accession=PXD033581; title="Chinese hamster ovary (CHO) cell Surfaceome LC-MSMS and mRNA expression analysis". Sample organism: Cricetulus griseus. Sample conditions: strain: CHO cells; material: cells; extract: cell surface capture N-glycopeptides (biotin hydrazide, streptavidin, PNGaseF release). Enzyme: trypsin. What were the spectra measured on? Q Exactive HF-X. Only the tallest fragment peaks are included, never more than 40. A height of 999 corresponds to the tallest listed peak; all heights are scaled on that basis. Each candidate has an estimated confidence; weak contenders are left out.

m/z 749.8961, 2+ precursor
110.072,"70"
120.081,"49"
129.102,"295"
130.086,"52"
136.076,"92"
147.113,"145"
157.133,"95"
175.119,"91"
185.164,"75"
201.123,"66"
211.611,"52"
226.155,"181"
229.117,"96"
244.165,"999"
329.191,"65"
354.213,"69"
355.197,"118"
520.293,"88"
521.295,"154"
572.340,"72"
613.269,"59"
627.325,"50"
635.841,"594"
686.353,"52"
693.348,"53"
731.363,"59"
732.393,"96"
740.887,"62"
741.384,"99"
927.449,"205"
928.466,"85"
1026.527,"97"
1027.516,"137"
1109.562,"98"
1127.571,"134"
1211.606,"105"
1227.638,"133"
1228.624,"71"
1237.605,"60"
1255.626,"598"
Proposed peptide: LDVGVGRDN(deam)VTQPK (good)
Mods: deamidation on N9; Calculated monoisotopic mass: 1497.7787 Da; Precursor error: -0.7 ppm; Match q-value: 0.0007; Source protein: Metal cation symporter ZIP14 (Slc39a14, A0A8C2MQ63); Residues: 78-91; Protein's organism: Cricetulus griseus; Measured neutral mass: 1497.778 Da; Residues whose order the peaks leave open: V3-N9
Peaks accounted for:
129.102	y1-H2O
130.086	y1-NH3
147.113	y1
201.123	a2
226.155	y2-H2O
229.117	b2
244.165	y2
354.213	y3-H2O
355.197	y3-NH3
572.340	y5
627.325	y12-NH3 2+
635.841	y12 2+
693.348	y13 2+
740.887	parent-H2O 2+
741.384	parent-NH3 2+
927.449	b9
1026.527	b10
1109.562	b11-H2O
1127.571	b11
1227.638	a12
1237.605	b12-H2O
1255.626	b12